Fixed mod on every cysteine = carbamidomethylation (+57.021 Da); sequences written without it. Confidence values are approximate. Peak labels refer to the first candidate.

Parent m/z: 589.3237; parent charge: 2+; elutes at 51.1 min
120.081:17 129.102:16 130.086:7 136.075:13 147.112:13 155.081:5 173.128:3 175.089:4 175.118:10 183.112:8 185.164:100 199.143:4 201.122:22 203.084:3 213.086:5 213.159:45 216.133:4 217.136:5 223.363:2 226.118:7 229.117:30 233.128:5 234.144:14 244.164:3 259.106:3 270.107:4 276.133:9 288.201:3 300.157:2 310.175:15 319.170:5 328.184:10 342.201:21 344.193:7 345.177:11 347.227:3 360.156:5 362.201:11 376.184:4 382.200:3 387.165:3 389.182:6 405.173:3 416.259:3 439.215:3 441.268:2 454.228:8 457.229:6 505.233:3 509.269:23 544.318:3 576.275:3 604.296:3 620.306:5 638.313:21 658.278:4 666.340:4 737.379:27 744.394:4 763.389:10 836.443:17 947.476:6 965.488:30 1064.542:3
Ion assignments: imm F (120.081); y1-H2O (129.102); y1-NH3 (130.086); y1 (147.112); a2 (185.164); int VV (199.143); int VE-CO (201.122); b2 (213.159); y2-H2O (216.133); int VE (229.117); y2 (234.144); int FQ (276.133); int VEV-H2O (310.175); int VEV (328.184); b3 (342.201); y3-H2O (344.193); y3-NH3 (345.177); y3 (362.201); int VEF (376.184); int EFQ-H2O (387.165); int EFQ (405.173); b4 (441.268); int EVVE (457.229); y4 (509.269); y5-H2O (620.306); y5 (638.313); y6 (737.379); y7 (836.443); y8-H2O (947.476); y8 (965.488)
Call: LVEVVEFQSK
Estimated confidence: 0.99
Chemical formula: C54H88N12O17
Monoisotopic mass: 1176.6390 Da
Backbone bonds with an ion: 8 of 9
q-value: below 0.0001
From protein: 40S small subunit processome assembly factor 1 (Fsaf1, Q8CIL4)
Position in protein: 114-123
Observed mass: 1176.633 Da

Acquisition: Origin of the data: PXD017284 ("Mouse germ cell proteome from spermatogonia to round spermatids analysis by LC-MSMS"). The biological material was derived from Mus musculus. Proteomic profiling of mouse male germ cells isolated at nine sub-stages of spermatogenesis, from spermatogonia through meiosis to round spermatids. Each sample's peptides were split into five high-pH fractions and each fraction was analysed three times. Conditions of this sample: material: male germ cells; fraction: fraction 1. The peptides result from digestion with trypsin. These are HCD spectra acquired on Q Exactive HF.